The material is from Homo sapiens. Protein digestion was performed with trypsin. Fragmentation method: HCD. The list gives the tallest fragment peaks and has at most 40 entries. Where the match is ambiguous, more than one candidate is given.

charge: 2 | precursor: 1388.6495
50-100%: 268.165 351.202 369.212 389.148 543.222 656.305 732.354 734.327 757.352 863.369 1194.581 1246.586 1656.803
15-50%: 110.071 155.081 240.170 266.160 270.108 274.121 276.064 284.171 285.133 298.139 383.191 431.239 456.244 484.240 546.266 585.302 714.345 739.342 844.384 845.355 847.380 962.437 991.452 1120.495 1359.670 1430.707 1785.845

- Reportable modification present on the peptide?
  Yes, specifically carbamidomethylation on C2.

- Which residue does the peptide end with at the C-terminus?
  Lysine (K).

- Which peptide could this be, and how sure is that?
  IC(cam)DPGLTSFEPEALGNLVEGMDFHK (99%)

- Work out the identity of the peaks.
  284.171 y2, 431.239 y3, 546.266 y4, 734.327 y6, 863.369 y7, 962.437 y8, 1246.586 y11, 1359.670 y12, 1430.707 y13, 1656.803 y15, 1785.845 y16, 1194.581 y22²⁺, 274.121 b2, 389.148 b3, 543.222 b5, 656.305 b6, 757.352 b7, 844.384 b8, 991.452 b9, 1120.495 b10, 266.160 y2-H2O, 845.355 y7-H2O, 739.342 b7-H2O, 155.081 internal PG, 268.165 internal PGL, 270.108 internal DPG, 276.064 internal C(cam)D, 285.133 internal FH, 298.139 internal PEA, 369.212 internal PGLT, 383.191 internal DPGL, 456.244 internal NLVE, 110.071 imm(H)

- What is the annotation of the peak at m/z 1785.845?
  The peak at m/z 1785.845 comes from y16, that is, the last 16 residues (EPEALGNLVEGMDFHK), charge 1+.

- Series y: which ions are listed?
  y2, y3, y4, y6, y7, y8, y11, y12, y13, y15, y16 and y22.

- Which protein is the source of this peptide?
  Calcium/calmodulin-dependent protein kinase type II subunit gamma (CAMK2G, Q13555), residues 452 to 476.